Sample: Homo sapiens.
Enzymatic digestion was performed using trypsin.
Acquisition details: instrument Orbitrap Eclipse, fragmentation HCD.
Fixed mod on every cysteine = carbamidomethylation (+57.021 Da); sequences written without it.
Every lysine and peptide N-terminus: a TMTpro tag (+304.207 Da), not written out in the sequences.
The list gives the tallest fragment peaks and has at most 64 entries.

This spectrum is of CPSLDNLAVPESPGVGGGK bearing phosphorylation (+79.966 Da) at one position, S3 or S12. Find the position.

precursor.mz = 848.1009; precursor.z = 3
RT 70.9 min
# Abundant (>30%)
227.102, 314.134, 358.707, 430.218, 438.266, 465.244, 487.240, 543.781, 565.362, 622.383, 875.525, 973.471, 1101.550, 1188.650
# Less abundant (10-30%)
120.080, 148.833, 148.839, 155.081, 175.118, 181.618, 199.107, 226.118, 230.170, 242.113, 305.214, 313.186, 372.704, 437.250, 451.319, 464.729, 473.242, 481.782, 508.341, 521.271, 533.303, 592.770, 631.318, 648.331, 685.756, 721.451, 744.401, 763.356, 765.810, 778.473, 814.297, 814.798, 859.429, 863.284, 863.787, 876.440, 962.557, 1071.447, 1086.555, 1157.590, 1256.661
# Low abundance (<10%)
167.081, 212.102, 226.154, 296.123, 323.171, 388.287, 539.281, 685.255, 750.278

Site: S3. Peptide: CPS[+79.9663]LDNLAVPESPGVGGGK. Checked against y8 at 962.557, b6 at 1071.447 and y10 at 1188.650: S3 fits, no fit for S12.

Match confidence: 99%
Peak labels:
- y4, 622.383
- b1, 465.244
- y7, 875.525
- y7^2+, 438.266
- y10, 1188.650
- PES internal, 314.134
- y3, 565.362
- PE internal, 227.102
- b6-H3PO4, 973.471
- y1, 451.319
- b8-H3PO4, 1157.590
- PG internal, 155.081
- PE-CO internal, 199.107
- y6, 778.473
- intact tag, 305.214
- b9-H3PO4, 1256.661
- y2, 508.341
- b3-H3PO4, 631.318
- b5-H3PO4, 859.429
- b6, 1071.447
- y5, 721.451
- y8, 962.557
- b7-H3PO4, 1086.555
- SPG internal, 242.113
- b4-H3PO4, 744.401
- a1, 437.250
- y8^2+, 481.782
- PES-H2O internal, 296.123